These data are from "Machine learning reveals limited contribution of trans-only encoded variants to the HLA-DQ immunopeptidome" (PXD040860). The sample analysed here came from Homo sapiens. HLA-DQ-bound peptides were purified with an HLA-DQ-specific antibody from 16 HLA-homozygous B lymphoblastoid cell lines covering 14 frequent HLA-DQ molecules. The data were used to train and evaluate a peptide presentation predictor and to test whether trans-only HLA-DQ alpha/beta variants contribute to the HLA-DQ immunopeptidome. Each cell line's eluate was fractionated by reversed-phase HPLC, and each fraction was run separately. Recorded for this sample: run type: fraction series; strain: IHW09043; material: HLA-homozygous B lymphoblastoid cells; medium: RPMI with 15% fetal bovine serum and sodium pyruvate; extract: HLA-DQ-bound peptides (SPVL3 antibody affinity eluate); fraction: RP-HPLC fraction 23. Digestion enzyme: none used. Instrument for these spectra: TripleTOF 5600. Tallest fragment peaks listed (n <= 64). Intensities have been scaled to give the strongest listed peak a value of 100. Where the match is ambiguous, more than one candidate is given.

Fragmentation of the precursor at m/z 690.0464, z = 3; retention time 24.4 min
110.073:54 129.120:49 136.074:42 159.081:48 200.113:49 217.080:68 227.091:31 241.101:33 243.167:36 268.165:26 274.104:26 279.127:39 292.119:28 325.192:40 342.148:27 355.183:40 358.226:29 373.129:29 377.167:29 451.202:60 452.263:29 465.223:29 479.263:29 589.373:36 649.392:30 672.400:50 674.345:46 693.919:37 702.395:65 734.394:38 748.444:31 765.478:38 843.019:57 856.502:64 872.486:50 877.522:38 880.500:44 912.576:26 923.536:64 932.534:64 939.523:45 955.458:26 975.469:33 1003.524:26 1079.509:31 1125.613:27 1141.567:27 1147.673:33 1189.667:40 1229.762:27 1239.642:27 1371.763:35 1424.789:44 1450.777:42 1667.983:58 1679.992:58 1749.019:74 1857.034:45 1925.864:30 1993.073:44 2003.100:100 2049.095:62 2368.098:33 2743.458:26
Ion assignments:
- 932.534: b16²⁺
- 923.536: b16-H2O²⁺
- 856.502: y8
- 872.486: y15²⁺
- 939.523: y9-CH4SO
- 1857.034: y16
- 880.500: b15-NH3²⁺
- 1993.073: b17
- 1450.777: b12-NH3
- 325.192: b3
- 765.478: b7
- 734.394: b12²⁺
- 748.444: b7-NH3
- 649.392: b6-NH3
- 292.119: y3
- 1125.613: y10-CH4SO
- 268.165: internal PLG
- 1003.524: y9
- 274.104: y3-H2O
Peptide call: NPLGRKVNWM[Oxidation]VRLPVSEG
Match probability: 99%
Also possible: none in contention
PTMs: oxidation on M10
Calculated monoisotopic mass: 2067.1048 Da
Matched intensity: 29%
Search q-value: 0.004
Species: Homo sapiens
Neutral mass: 2067.117 Da